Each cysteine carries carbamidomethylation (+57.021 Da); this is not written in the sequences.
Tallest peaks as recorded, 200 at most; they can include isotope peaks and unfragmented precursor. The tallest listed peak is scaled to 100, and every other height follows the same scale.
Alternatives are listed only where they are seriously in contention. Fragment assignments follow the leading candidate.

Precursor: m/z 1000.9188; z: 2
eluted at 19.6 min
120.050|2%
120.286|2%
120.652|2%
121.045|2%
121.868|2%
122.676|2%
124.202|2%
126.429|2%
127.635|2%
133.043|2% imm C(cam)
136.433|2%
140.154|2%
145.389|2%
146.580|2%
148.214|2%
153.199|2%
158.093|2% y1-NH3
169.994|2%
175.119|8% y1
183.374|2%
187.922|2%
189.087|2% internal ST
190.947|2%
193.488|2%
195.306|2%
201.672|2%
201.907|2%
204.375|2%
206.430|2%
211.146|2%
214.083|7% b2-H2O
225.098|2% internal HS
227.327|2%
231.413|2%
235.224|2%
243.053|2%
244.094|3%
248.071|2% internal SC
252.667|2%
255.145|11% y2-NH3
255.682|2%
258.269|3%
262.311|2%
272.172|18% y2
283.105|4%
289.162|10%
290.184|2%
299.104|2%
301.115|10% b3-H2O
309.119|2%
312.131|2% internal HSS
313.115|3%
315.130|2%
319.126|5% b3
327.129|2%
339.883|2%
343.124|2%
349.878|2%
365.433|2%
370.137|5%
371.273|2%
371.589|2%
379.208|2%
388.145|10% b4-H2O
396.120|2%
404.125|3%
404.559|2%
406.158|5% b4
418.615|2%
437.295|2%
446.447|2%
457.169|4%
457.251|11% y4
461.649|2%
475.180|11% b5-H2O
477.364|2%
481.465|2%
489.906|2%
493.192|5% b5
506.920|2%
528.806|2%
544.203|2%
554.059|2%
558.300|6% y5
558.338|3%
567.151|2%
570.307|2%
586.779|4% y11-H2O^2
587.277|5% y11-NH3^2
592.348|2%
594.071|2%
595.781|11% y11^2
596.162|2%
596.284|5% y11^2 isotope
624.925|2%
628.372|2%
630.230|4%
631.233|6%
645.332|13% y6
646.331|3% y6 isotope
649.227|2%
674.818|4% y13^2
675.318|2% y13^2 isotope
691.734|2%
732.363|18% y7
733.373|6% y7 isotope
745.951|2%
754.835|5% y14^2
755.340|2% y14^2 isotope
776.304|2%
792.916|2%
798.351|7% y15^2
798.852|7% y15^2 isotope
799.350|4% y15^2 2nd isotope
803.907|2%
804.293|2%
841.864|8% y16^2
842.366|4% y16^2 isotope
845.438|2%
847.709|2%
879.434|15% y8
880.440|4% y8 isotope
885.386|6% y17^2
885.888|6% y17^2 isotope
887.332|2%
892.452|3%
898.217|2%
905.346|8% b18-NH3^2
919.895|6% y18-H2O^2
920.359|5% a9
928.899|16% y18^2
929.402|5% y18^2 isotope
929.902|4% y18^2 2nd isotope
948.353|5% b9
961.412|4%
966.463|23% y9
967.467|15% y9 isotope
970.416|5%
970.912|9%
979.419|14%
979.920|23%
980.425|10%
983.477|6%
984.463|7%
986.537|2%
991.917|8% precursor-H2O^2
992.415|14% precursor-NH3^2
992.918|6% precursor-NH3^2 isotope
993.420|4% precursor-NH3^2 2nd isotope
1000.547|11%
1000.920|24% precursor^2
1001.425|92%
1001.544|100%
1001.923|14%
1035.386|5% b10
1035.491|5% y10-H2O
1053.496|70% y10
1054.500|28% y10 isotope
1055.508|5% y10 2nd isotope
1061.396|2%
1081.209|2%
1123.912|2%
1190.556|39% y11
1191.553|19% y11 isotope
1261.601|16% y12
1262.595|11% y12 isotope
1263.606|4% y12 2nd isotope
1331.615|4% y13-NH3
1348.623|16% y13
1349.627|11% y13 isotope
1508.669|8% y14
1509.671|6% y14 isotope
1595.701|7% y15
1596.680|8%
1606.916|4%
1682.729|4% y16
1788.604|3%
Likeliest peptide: [+43.0058]-TSSSSCSAHSSFSSTGQPR
Est. probability: 99%
PTMs: carbamylation on the N-terminus; Mass error: -3.0 ppm; Backbone bonds with an ion: 17 of 18; Protein: Rho guanine nucleotide exchange factor 6 (ARHGEF6, Q15052); Protein positions: 559-577; Taxon: Homo sapiens; Precursor neutral mass: 1999.823 Da; Order not shown by the fragments: G16-Q17

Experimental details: Species sampled: Homo sapiens. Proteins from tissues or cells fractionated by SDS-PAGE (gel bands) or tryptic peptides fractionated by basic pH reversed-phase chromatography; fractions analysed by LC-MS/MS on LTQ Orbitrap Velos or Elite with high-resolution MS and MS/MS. Sample conditions: clinical group: histologically normal; time: adult; material: CD4+ T cells; extract: basic reversed-phase peptide fractionation; method: basic reversed-phase fractionation, LTQ Orbitrap Elite; fraction: 12. The peptides result from digestion with trypsin. Dissociation method: HCD.